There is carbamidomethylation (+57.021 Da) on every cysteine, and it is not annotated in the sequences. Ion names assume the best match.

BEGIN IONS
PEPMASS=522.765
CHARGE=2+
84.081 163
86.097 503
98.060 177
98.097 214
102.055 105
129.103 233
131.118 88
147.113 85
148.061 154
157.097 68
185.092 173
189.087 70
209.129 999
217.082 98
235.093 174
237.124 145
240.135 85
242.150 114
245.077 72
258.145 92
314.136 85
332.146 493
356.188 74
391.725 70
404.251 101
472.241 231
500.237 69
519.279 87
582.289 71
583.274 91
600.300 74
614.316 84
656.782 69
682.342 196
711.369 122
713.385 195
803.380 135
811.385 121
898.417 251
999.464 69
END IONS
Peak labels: nothing assigned
Match: unidentified
Measured neutral mass: 1043.515 Da

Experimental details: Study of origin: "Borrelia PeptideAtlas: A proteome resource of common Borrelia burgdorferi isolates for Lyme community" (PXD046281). organism=Borreliella burgdorferi. Conditions of this sample: run type: fraction series; strain: B31-5A4; extract: total proteome, high pH reversed-phase fractionation; fraction: fraction 5.